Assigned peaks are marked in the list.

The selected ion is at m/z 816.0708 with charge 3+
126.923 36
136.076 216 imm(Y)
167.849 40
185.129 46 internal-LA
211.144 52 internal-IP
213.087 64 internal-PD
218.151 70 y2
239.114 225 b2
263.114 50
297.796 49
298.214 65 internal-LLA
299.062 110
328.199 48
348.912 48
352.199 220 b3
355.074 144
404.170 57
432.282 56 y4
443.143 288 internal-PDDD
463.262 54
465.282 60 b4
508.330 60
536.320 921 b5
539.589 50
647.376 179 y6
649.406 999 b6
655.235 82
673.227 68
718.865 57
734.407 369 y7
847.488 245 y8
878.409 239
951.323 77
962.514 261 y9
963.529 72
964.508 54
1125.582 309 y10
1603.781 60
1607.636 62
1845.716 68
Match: THLLAIPDDDTEYDLSTNTLAK
Chance of being right: 0.99
Elemental formula: C106H168N26O40
Monoisotopic mass: 2445.1911 Da
Precursor mass error: -0.2 ppm
Share of listed intensity explained: 75%
Observed mass: 2445.191 Da

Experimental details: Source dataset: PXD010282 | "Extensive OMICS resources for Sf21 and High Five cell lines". The study covers Spodoptera frugiperda and Trichoplusia ni. Experimental condition: strain: High Five; material: cells; extract: tryptic peptides, high pH reversed-phase prefractionated; method: MaxQuant Andromeda peak list, HCD FTMS. The proteins underwent trypsin digestion. Multiply charged fragments may be listed at their singly charged m/z, since the data were charge-deconvoluted.